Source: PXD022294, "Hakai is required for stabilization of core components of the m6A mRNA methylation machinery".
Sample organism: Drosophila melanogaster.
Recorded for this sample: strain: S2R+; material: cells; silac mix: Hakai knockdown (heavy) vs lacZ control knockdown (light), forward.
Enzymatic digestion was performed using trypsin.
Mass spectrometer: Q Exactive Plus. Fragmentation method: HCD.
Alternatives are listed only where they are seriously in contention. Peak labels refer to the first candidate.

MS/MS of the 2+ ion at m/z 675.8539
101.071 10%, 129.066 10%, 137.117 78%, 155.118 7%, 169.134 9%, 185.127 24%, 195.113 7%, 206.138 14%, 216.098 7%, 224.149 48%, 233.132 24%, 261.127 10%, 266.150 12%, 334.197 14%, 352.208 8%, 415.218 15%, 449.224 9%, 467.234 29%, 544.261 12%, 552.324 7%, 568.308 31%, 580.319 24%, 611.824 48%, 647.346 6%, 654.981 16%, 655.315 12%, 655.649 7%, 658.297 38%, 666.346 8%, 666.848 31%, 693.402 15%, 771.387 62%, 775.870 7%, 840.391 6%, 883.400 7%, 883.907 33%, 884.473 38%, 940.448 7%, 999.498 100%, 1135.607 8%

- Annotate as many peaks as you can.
  185.127: y1 +R(+10.01) | 415.218: y3 +TE | 544.261: y4 +E | 658.297: y5 +N | 771.387: y6 +L | 884.473: y7 +I | 999.498: y8 +D | 1135.607: y9 +K(+8.01) | 568.308: y9^2 | 611.824: y10^2 +S | 647.346: y11^2 +A | 129.066: b2 +GA | 216.098: b3 +S | 352.208: b4 +K(+8.01) | 467.234: b5 +D | 580.319: b6 +I | 693.402: b7 +L | 334.197: b4-H2O | 449.224: b5-H2O | 101.071: a2 | 552.324: a6 | 666.848: prec-H2O^2 | 206.138: int(SK(+8.01)-H2O) | 224.149: int(SK(+8.01))

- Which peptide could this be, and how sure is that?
  GASK(+8.01)DILNETER(+10.01) [99%]